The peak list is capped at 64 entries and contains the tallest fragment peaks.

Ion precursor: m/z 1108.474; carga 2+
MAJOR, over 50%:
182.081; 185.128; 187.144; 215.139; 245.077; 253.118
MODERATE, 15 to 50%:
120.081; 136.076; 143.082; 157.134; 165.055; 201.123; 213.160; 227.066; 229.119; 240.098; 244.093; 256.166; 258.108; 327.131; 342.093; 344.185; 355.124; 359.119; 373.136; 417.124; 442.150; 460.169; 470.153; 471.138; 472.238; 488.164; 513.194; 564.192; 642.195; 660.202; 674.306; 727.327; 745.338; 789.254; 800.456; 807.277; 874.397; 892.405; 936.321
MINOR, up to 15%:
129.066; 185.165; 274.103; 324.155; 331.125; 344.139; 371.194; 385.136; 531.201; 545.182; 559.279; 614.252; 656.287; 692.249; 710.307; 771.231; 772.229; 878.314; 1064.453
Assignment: TIEQSDAFGDEDQDEVLAAY (almost certain)
Modified residues: none
Molecular formula: C94H138N22O40
Calculated mass: 2214.9441 Da
Bond coverage: 9 of 19
Measured neutral mass: 2214.933 Da
Order not fixed by the main ion series: T1-I2, S5-A7, G9-D10, E11-L17
Peak identities:
y1: 182.081
y2: 253.118
y3: 324.155
b2: 215.139
b3: 344.185
b4: 472.238
b7: 745.338
b8: 892.405
b10: 1064.453
b6-H2O: 656.287
b7-H2O: 727.327
b8-H2O: 874.397
a2: 187.144
internal-LAA: 256.166
internal-SDA: 274.103
internal-QSD: 331.125
internal-EDQ-H2O: 355.124
internal-DQD: 359.119
internal-IEQ: 371.194
internal-EDQ: 373.136
internal-GDED: 417.124
internal-EQSD: 460.169
internal-DEDQ: 488.164
F immonium: 120.081
Y immonium: 136.076

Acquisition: Conditions of this sample: material: conidial surface peptides (trypsin shaving); medium: potato dextrose agar. Enzymatic digestion was performed using trypsin. The instrument used was Q Exactive HF.